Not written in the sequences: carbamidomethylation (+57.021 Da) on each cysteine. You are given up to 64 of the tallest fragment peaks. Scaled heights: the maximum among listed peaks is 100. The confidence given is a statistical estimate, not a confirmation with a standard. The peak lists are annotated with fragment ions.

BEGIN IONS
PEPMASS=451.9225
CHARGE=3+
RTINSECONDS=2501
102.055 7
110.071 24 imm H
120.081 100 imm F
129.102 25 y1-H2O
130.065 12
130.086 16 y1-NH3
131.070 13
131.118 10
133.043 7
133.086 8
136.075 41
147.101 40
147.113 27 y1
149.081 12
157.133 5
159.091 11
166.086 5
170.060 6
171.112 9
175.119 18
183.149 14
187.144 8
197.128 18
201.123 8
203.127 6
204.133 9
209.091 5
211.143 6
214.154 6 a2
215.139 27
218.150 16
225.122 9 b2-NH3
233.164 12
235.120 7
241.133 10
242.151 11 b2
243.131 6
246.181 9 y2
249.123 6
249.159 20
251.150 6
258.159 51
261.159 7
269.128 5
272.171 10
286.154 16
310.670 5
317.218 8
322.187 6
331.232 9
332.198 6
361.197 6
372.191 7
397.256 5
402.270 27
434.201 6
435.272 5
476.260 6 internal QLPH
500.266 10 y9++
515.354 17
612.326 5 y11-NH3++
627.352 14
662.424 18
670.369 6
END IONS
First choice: LQLPHFSDAVVK (tentative, 60%)
Observed mass: 1352.746 Da

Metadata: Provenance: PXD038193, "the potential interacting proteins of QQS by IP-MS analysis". Species of origin: Arabidopsis thaliana. Sample conditions: material: anthers; time: flower stage 12-15; genotype: QQS overexpression (35S:QQS-GFP); extract: anti-GFP immunoprecipitation. enzyme=trypsin. The fragmentation method was HCD, and the measurements were made on LTQ.